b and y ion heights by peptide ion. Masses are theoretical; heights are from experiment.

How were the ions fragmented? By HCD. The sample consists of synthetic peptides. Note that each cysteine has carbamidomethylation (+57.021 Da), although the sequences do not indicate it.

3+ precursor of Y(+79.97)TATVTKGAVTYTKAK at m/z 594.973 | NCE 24
147.1128 4 y1
218.1499 2 y2
305.6816 2 y5++
345.0846 16 b2
356.2054 13 y6++
405.7396 9 y7++
416.1217 4 b3
441.2582 2 y8++
447.2926 7 y4
451.7046 2 b8++
469.7689 2 y9++
487.2231 8 b9++
517.1694 7 b4
533.8164 5 y10++
536.7574 6 b10++
584.3402 32 y11++
587.2812 8 b11++
610.3559 17 y5
616.2378 3 b5
633.8745 30 y12++
684.3983 60 y13++
711.4036 40 y6
717.2855 2 b6
719.9169 100 y14++
770.4407 14 y15++
810.4720 10 y7
818.9028 2 b15++
902.4019 5 b8
938.5306 4 y9
973.4390 18 b9
1072.5074 6 b10

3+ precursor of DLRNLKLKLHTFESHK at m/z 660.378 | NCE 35
147.1128 100 y1
229.1183 9 b2
284.1717 15 y2
371.2037 16 y3
385.2194 9 b3
427.2664 8 b7++
443.2143 16 y7++
491.3138 7 b8++
499.2623 7 b4
499.7563 8 y8++
500.2463 8 y4
547.8558 9 b9++
563.8038 3 y9++
612.3464 12 b5
616.3853 28 b10++
647.3148 11 y5
666.9092 3 b11++
740.4413 19 b6
740.9354 4 y12++
748.3624 24 y6
804.9647 9 b13++
848.4807 9 b14++
853.5254 11 b7
885.4213 13 y7
917.0101 7 b15++

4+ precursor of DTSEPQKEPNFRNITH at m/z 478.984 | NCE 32
129.0659 5 y2++
156.0768 95 y1
217.0819 31 b2
257.1244 10 y2
333.5104 2 y8+++
461.9091 3 y11+++
484.2514 4 y4
494.2600 100 y12+++
499.7620 42 y8++
537.2742 2 y13+++
564.2833 7 y9++
566.2849 12 y14+++
599.9675 5 y15+++
628.3307 27 y10++
640.3525 2 y5
692.3600 6 y11++
740.8864 25 y12++
787.4210 2 y6
998.5167 11 y8
1127.5592 2 y9

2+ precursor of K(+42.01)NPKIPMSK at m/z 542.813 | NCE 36
147.1128 27 y1
234.1448 34 y2
285.1557 33 b2
365.1853 11 y3
382.2085 1 b3
400.7386 11 y7++
457.7600 9 y8++
462.2381 100 y4
510.3035 5 b4
575.3221 17 y5
623.3875 19 b5
703.4171 5 y6
720.4403 1 b6
800.4698 40 y7
851.4808 2 b7
914.5128 13 y8